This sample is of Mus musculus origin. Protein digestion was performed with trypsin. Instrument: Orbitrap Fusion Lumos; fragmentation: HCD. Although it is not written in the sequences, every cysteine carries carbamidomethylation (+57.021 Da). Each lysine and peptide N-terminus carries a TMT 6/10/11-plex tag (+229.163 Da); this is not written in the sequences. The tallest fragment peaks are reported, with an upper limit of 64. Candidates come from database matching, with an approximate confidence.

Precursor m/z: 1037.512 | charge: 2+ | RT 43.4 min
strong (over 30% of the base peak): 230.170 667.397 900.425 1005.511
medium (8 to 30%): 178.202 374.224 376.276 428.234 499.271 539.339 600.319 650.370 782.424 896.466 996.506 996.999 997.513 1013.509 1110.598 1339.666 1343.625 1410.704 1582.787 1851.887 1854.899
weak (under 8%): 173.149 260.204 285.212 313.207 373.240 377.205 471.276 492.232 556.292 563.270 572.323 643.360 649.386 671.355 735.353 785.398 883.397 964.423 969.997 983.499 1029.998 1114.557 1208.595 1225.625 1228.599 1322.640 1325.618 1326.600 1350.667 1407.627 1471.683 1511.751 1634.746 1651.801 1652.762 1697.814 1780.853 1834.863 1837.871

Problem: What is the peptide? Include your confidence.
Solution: M(ox)DATANDITNDQYK
Certainty: 0.99

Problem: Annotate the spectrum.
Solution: 230.170 (whole tag) | 376.276 (y1+) | 377.205 (b1+) | 428.234 (b2-CH4SO+) | 492.232 (b2+) | 499.271 (b3-CH4SO+) | 539.339 (y2+) | 563.270 (b3+) | 600.319 (b4-CH4SO+) | 649.386 (y3-H2O+) | 650.370 (y3-NH3+) | 667.397 (y3+) | 671.355 (b5-CH4SO+) | 735.353 (b5+) | 782.424 (y4+) | 785.398 (b6-CH4SO+) | 896.466 (y5+) | 900.425 (b7-CH4SO+) | 964.423 (b7+) | 997.513 (y6+) | 1005.511 (prec-CH4SO++) | 1013.509 (b8-CH4SO+) | 1110.598 (y7+) | 1114.557 (b9-CH4SO+) | 1208.595 (y8-NH3+) | 1225.625 (y8+) | 1228.599 (b10-CH4SO+) | 1322.640 (y9-NH3+) | 1339.666 (y9+) | 1343.625 (b11-CH4SO+) | 1407.627 (b11+) | 1410.704 (y10+) | 1471.683 (b12-CH4SO+) | 1511.751 (y11+) | 1582.787 (y12+) | 1634.746 (b13-CH4SO+) | 1697.814 (y13+)